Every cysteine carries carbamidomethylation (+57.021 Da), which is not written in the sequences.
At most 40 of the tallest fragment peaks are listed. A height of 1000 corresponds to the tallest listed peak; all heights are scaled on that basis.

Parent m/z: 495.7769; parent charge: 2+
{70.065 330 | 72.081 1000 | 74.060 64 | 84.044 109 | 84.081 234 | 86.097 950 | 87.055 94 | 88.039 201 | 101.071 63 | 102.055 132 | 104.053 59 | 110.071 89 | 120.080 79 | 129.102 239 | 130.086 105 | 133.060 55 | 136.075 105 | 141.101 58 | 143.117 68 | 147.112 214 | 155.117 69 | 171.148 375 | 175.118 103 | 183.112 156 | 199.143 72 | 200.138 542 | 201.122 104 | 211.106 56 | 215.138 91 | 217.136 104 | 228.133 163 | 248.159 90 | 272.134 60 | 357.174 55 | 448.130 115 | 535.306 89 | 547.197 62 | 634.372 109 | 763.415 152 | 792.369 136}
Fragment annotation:
m/z 147.11: y_1 +K
m/z 248.16: y_2 +T
m/z 535.31: y_5 +SSL
m/z 634.37: y_6 +V
m/z 763.42: y_7 +E
m/z 228.13: b_2 +NL
m/z 357.17: b_3 +E
m/z 129.10: y_1-H2O
m/z 130.09: y_1-NH3
m/z 211.11: b_2-NH3
m/z 87.06: a_1
m/z 200.14: a_2
m/z 183.11: internal SL-H2O
m/z 201.12: internal SL
m/z 215.14: internal LT
m/z 72.08: V immonium
m/z 74.06: T immonium
m/z 84.04: E-H2O immonium
m/z 84.08: K-NH3 immonium
m/z 86.10: L/I immonium
m/z 102.06: E immonium
Candidate: NLEVSSLTK (confidence 0.99)
Formula: C42H75N11O16
Monoisotopic mass: 989.5393 Da
Explained intensity: 68%
Bond coverage: 5 of 8
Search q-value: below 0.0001
From protein: Proteoglycan 4-like (LOC115566136, A0A671XEP0)
Organism: Sparus aurata
Observed mass: 989.539 Da
Residues the ladder does not order: N1-L2, S5-L7

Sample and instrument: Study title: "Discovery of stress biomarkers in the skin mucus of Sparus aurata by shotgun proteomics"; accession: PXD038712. Organism(s): Sparus aurata. The sample: material: skin mucus; treatment: hypoxia. Digestion of the proteins employed trypsin. The measurements were made on Q Exactive.